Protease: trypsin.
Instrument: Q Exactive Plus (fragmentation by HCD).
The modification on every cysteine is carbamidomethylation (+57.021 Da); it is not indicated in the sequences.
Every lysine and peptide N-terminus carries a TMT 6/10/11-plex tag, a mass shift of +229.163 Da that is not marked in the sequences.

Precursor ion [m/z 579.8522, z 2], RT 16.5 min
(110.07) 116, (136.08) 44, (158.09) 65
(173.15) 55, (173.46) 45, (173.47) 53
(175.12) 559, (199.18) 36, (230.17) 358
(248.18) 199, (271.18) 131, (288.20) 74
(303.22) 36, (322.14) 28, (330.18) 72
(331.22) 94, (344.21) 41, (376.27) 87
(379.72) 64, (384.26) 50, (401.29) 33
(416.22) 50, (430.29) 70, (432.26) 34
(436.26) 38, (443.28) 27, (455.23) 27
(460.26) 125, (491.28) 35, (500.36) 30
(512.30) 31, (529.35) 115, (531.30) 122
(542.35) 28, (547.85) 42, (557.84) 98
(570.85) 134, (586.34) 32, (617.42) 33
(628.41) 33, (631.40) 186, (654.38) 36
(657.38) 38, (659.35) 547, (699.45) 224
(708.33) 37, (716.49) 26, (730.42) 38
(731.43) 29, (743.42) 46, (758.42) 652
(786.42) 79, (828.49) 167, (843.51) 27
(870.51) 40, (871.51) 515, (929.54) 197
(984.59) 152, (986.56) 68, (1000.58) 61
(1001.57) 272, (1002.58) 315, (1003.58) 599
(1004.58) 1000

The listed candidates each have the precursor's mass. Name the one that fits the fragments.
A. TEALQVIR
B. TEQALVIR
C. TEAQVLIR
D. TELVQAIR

Answer: C, TEAQVLIR. b and y ions matched: 10 for A, 10 for B, 14 for C and 8 for D.

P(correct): 99%
Assigned peaks: 158.09 = y1-NH3 | 175.12 = y1 | 230.17 = tag ion | 271.18 = y2-NH3 | 288.20 = y2 | 303.22 = a1 | 331.22 = b1 | 384.26 = y3-NH3 | 401.29 = y3 | 432.26 = a2 | 460.26 = b2 | 500.36 = y4 | 531.30 = b3 | 570.85 = parent-H2O++ | 628.41 = y5 | 659.35 = b4 | 699.45 = y6 | 758.42 = b5 | 828.49 = y7 | 843.51 = a6 | 871.51 = b6 | 984.59 = b7